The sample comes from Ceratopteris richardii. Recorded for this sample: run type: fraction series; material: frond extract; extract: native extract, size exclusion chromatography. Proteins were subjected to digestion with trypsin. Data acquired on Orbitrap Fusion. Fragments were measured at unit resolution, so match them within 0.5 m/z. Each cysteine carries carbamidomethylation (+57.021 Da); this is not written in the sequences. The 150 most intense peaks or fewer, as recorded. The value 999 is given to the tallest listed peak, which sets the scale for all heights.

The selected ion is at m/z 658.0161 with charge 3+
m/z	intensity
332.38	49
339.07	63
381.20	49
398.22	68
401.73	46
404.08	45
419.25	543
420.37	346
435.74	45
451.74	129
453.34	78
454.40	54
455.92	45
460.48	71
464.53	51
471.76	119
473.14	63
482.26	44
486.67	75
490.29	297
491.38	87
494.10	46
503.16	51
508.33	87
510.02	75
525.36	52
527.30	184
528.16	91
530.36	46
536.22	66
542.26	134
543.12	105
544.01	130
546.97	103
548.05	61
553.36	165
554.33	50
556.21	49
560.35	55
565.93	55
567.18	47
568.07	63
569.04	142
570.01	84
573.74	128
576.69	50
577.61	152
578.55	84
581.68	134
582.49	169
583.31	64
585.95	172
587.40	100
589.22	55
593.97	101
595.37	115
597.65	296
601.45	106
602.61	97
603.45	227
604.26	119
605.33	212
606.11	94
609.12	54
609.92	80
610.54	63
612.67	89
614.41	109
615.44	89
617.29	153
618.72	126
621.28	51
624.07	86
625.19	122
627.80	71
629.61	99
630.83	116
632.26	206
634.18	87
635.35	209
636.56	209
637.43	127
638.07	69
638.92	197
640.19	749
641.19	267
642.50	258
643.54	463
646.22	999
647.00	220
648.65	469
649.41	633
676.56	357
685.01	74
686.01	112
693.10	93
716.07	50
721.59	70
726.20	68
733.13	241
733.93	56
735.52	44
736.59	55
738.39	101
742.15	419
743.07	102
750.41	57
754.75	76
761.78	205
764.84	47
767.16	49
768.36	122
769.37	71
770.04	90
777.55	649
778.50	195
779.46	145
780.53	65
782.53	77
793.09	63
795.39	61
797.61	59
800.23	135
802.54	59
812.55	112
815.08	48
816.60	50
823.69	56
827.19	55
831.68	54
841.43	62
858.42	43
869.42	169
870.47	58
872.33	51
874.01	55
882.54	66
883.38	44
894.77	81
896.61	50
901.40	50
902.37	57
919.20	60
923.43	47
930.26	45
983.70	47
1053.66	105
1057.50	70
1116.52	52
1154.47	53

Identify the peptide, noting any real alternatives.
  DPNANIIMLATGTGIAPFR | confident, 99%

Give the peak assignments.
419.25 = y3, 490.29 = y4, 603.45 = y5, 398.22 = b4, 625.19 = b6, 738.39 = b7, 869.42 = b8, 1053.66 = b10, 527.30 = b10^2, 742.15 = b15^2, 777.55 = b16^2, 676.56 = b14-H2O^2, 491.38 = y4 M+1, 604.26 = y5 M+1, 870.47 = b8 M+1